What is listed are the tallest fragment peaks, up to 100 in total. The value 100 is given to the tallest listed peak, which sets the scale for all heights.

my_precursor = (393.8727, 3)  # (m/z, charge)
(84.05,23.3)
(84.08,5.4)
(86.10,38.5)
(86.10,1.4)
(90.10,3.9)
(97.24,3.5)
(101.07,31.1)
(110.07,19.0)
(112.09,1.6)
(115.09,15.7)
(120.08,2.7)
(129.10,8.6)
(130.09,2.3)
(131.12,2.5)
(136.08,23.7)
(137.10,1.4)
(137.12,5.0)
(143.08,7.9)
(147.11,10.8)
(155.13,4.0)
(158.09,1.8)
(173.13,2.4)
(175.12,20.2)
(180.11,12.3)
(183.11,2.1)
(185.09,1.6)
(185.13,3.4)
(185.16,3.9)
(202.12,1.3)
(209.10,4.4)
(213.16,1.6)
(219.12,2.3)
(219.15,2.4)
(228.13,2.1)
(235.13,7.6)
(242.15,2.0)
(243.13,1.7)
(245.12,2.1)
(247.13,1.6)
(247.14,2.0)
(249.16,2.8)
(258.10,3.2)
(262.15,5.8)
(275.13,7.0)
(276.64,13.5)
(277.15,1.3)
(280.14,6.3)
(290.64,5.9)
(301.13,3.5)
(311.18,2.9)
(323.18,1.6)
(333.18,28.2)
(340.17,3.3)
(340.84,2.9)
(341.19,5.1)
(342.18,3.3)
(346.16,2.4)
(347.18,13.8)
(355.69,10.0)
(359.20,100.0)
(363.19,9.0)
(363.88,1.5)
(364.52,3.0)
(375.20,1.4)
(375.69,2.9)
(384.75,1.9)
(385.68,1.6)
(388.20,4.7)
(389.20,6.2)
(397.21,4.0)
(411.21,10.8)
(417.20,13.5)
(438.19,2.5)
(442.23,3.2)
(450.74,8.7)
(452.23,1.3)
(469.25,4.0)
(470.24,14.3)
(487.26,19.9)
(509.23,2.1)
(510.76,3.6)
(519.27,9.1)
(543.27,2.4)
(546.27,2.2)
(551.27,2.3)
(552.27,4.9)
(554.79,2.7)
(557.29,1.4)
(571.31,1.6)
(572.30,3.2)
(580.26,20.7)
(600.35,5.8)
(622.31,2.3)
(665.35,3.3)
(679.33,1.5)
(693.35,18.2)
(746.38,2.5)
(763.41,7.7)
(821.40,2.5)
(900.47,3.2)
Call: AAHHYLQPSR (99%)
Formula: C52H78N18O14 | Theoretical neutral mass: 1178.5945 Da | Bond coverage: 9 of 9 | Source protein: Mini-chromosome maintenance complex-binding protein (CG3430, Q9VM60) | Protein positions: 501-510 | Neutral mass: 1178.596 Da | Order not shown by the fragments: none
Peak assignments:
84.05 Q-NH3 immonium
86.10 L/I immonium
101.07 Q immonium
110.07 H immonium
112.09 R-NH3 immonium
115.09 a2
136.08 Y immonium
143.08 b2
158.09 y1-NH3
175.12 y1
180.11 y3++
185.09 PS internal
209.10 b4++
235.13 y4-H2O++
242.15 LQ internal
245.12 y2-NH3
247.13 HH-CO internal
249.16 YL-CO internal
262.15 y2
275.13 HH internal
277.15 YL internal
280.14 b3
290.64 b5++
301.13 HY internal
341.19 y3-H2O
342.18 y3-NH3
346.16 AHH internal
347.18 b6++
359.20 y3
388.20 precursor-NH3+++
389.20 a4
411.21 b7++
417.20 b4
438.19 HHY internal
442.23 y7-NH3++
450.74 y7++
469.25 y4-H2O
470.24 y4-NH3
487.26 y4
509.23 AHHY internal
510.76 y8-NH3++
519.27 y8++
546.27 y9-NH3++
551.27 HHYL internal
552.27 a5
554.79 y9++
580.26 b5
600.35 y5
665.35 a6
693.35 b6
746.38 y6-NH3
763.41 y6
821.40 b7
900.47 y7

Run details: This sample is of Drosophila melanogaster origin. Protease for the digest: trypsin. Acquisition details: instrument Q Exactive Plus, fragmentation HCD.